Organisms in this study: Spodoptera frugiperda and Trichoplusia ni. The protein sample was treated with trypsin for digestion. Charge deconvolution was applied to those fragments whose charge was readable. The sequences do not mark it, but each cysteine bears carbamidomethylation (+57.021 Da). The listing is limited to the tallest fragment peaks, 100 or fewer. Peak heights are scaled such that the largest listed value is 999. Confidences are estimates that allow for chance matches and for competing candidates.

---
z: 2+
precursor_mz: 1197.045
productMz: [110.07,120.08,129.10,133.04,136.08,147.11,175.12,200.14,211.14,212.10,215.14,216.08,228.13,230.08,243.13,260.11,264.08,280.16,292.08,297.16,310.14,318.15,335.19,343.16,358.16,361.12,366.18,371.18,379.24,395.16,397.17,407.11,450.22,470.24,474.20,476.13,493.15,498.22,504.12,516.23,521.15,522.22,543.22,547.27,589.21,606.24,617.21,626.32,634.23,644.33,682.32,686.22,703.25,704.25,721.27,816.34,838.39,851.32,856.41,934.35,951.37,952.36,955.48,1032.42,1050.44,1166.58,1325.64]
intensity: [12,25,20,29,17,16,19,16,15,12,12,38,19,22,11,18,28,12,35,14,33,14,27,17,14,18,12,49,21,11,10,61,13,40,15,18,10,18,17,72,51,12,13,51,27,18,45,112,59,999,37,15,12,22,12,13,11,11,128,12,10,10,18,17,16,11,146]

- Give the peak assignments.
  y_1 +K: 147.11
y_3 +ST: 335.19
y_4 +D: 450.22
y_5 +P: 547.27
y_6 +P: 644.33
y_8 +PD: 856.41
y_9 +V: 955.48
y_12 +PLC: 1325.64
b_2 +CM: 292.08
b_3 +D: 407.11
b_4 +N: 521.15
b_5 +L: 634.23
b_6 +S: 721.27
y_1-H2O: 129.10
y_6-H2O: 626.32
y_8-H2O: 838.39
b_4-NH3: 504.12
b_5-NH3: 617.21
b_6-H2O: 703.25
b_6-NH3: 704.25
b_7-NH3: 851.32
b_8-H2O: 951.37
b_8-NH3: 952.36
b_9-H2O: 1050.44
a_1: 133.04
a_2: 264.08
a_4: 493.15
a_5: 606.24
int NL-CO: 200.14
int PL: 211.14
int NL: 228.13
int DN: 230.08
int CV: 260.11
int PDP: 310.14
int DNL: 343.16
int MDN: 361.12
int PLC: 371.18
int PPDS: 397.17
int VPLC: 470.24
int MDNL: 474.20
int PPDST: 498.22
int PDPPD: 522.22
int PLCVPD: 682.32
Imm-F: 120.08

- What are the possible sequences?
  CMDNLSFTVPLCVPDPPDSTK
Certainty: high, 99%

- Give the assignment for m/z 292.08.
  The ion at m/z 292.08 is b_2, corresponding to the first 2 residues (CM), charge 1+.

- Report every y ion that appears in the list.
  y1, y3, y4, y5, y6, y8, y9 and y12.

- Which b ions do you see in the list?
  b2, b3, b4, b5 and b6.